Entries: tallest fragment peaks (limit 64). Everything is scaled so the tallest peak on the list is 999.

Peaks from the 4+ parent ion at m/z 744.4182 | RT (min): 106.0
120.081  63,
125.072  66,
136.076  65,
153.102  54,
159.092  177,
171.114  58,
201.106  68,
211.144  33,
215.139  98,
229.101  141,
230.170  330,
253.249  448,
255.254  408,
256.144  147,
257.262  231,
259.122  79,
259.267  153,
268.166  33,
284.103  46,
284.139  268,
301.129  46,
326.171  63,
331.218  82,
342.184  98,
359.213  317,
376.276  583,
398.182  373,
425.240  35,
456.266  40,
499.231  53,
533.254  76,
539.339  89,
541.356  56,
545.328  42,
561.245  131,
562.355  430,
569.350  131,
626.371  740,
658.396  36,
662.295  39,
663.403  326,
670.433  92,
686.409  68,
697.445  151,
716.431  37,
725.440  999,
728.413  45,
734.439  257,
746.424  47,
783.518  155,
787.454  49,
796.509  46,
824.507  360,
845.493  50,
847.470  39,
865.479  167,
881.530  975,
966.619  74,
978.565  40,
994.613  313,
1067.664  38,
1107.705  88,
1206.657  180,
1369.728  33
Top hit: (tmt)-EPIGVVGLITPWNYPMLMATWK(tmt) (very high, 99%)
Elemental formula: C136[13C]8H222N28[15N]2O33S2
Mass error: +5.7 ppm
Bond coverage: 17 of 21
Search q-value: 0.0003
Protein: Aminoaldehyde dehydrogenase 2, peroxisomal (AMADH2, Q93YB2)
Peak assignments: 136.076 [Imm-Y]; 159.092 [Imm-W]; 171.114 [int IG]; 201.106 [int PM-CO]; 211.144 [int PI]; 215.139 [int IT]; 229.101 [int PM]; 230.170 [tag ion]; 256.144 [int PW-CO]; 268.166 [int PIG]; 284.139 [int PW]; 301.129 [int WN]; 331.218 [a1]; 342.184 [int PML]; 359.213 [b1]; 376.276 [y1]; 398.182 [int PWN]; 456.266 [b2]; 499.231 [int TPWN]; 541.356 [a3]; 545.328 [y2-NH3]; 561.245 [int PWNY]; 562.355 [y2]; 569.350 [b3]; 626.371 [b4]; 663.403 [y3]; 697.445 [a5]; 716.431 [y4-H2O]; 725.440 [b5]; 734.439 [y4]; 796.509 [a6]; 824.507 [b6]; 847.470 [y5-H2O]; 865.479 [y5]; 881.530 [b7]; 966.619 [a8]; 978.565 [y6]; 994.613 [b8]; 1107.705 [b9]; 1206.657 [y8]; 1369.728 [y9]

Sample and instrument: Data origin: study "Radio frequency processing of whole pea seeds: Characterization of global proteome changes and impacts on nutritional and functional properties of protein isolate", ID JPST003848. The analysed material came from Lathyrus oleraceus subsp. oleraceus. Sample details: material: seed protein isolate. The enzyme used for digestion was trypsin. The peptides were measured on Q Exactive.